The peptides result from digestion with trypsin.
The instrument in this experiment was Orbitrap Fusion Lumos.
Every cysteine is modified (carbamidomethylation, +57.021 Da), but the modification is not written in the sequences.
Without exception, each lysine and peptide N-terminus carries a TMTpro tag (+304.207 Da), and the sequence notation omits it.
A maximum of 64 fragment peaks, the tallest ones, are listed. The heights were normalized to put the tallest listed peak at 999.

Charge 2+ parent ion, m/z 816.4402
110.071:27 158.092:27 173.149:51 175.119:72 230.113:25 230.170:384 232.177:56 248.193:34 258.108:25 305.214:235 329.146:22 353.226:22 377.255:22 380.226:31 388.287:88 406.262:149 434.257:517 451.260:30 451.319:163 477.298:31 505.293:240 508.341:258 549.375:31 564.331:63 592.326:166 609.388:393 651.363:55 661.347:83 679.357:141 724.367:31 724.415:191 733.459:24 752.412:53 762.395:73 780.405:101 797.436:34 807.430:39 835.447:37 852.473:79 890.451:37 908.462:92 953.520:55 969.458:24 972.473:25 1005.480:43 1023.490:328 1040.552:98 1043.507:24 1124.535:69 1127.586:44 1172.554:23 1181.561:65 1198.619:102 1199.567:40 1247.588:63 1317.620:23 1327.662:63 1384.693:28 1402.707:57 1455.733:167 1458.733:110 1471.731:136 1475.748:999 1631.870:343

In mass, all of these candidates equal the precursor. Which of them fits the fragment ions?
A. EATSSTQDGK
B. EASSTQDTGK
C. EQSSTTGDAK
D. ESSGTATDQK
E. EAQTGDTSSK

Answer: B, EASSTQDTGK. The b and y ions that match come to 10 for A, 18 for B, 4 for C, 4 for D and 6 for E.

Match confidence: firm, 99%
What each peak is: 230.113 internal-TQ, 305.214 whole tag, 406.262 a1, 434.257 b1, 451.319 y1, 477.298 a2, 505.293 b2, 508.341 y2, 564.331 a3, 592.326 b3, 609.388 y3, 651.363 a4, 661.347 b4-H2O, 679.357 b4, 724.415 y4, 752.412 a5, 762.395 b5-H2O, 780.405 b5, 807.430 parent-H2O^2, 835.447 y5-NH3, 852.473 y5, 890.451 b6-H2O, 908.462 b6, 953.520 y6, 1005.480 b7-H2O, 1023.490 b7, 1040.552 y7, 1124.535 b8, 1127.586 y8, 1181.561 b9, 1198.619 y9, 1631.870 parent